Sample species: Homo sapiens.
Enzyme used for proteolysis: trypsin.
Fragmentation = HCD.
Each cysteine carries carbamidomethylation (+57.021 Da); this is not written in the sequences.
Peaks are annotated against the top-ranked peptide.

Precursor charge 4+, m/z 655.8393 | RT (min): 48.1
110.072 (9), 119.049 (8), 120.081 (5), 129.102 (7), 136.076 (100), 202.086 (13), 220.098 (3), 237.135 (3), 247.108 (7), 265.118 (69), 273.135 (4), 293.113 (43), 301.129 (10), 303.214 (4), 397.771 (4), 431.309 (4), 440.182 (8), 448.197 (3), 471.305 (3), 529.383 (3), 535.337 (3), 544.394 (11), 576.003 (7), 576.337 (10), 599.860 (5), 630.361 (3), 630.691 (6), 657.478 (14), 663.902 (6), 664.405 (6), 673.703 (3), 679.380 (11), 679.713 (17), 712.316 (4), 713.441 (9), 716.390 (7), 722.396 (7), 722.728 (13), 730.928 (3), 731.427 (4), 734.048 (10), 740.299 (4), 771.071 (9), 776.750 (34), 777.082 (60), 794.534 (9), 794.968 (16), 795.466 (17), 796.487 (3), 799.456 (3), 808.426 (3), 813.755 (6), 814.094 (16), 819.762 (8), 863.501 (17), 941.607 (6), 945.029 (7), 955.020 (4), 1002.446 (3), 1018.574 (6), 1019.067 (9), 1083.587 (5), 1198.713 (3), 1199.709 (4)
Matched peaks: 303.214 y2 +RK, 431.309 y3 +K, 544.394 y4 +L, 657.478 y5 +L, 794.534 y6 +H, 397.771 y6++, 941.607 y7 +F, 471.305 y7++, 535.337 y8++ +Q, 1198.713 y9 +E, 599.860 y9++, 663.902 y10++ +K, 713.441 y11++ +V, 794.968 y12++ +Y, 863.501 y13++ +H, 576.003 y13+++, 945.029 y14++ +Y, 630.361 y14+++, 1018.574 y15++ +F, 679.380 y15+++, 722.396 y16+++ +E, 776.750 y17+++ +Y, 819.762 y18+++ +E, 293.113 b2 +YE, 129.102 y1-H2O, 265.118 a2, 273.135 internal-YH-CO, 301.129 internal-YH, 440.182 internal-YEF, 448.197 internal-FYH, 110.072 imm(H), 120.081 imm(F), 136.076 imm(Y), 576.337 y13+++ M+1, 630.691 y14+++ M+1, 664.405 y10++ M+1, 679.713 y15+++ M+1, 722.728 y16+++ M+1, 777.082 y17+++ M+1, 795.466 y12++ M+1, 1019.067 y15++ M+1, 1199.709 y9 M+1
Sequence: YEYEFYHYVKEQFHLLKRK
Posterior probability: 0.99
Mods: none
Calculated monoisotopic mass: 2619.3274 Da
Error: +0.3 ppm
Protein match: Uronyl 2-sulfotransferase (UST, Q9Y2C2)
Protein positions: 343-361
Species: Homo sapiens
Order taken from the database: R18-K19